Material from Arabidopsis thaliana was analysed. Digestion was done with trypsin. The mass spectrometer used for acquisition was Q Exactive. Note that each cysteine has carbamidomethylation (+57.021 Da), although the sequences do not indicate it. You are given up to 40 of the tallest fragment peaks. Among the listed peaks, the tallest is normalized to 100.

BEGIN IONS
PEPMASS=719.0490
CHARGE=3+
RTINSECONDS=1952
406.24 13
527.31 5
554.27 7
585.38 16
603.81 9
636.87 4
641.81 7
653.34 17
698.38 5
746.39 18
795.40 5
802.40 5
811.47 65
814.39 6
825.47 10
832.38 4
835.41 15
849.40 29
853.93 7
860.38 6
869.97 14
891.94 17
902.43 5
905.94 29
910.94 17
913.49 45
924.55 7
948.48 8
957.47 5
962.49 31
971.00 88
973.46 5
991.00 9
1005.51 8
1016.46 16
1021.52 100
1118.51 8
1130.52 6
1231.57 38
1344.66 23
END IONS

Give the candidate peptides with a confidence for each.
ITDSSQQRWEIPETVIPR (confidence 99%)

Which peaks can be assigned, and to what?
406.24 y7^2+; 585.38 y5; 811.47 y7; 869.97 y14^2+; 913.49 y15^2+; 924.55 y8; 962.49 y16-17^2+; 971.00 y16^2+; 991.00 b17^2+; 1021.52 y17^2+; 1231.57 b10; 1344.66 b11

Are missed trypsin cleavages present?
missed=1; after R8.

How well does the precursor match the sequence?
The mass error is +8.5 ppm, as the calculated m/z is 719.0429.

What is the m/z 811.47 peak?
Ion: y7. m/z: 811.47. Corresponds to the last 7 residues (PETVIPR), charge 1+.

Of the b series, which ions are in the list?
b10, b11 and b17.